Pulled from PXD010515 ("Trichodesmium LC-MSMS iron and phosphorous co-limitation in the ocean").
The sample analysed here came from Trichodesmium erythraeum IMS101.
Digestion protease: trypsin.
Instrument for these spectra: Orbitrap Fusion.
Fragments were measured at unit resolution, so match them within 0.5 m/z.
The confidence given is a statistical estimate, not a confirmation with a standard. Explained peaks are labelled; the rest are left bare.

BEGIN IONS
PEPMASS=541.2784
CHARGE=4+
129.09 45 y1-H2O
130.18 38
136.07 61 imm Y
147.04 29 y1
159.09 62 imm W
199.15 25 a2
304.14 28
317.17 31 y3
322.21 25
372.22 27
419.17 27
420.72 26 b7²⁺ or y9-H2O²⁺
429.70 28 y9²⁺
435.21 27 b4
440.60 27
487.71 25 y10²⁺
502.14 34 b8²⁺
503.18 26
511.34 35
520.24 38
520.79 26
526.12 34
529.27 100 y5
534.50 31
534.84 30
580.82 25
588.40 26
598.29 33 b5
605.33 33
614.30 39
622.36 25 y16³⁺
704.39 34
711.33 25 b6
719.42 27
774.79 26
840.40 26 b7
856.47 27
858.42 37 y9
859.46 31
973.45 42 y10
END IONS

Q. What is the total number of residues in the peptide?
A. Residue count: 19.

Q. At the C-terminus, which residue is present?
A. Lysine (K).

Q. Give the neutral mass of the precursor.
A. (m/z − 1.00728) × 4 = 2161.084 Da.

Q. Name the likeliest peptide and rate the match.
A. IIAHYLEYWDGSGKPDGLK
Confidence: 99%

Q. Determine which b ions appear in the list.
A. b4, b5, b6, b7 and b8.

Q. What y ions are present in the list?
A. y1, y3, y5, y9, y10 and y16.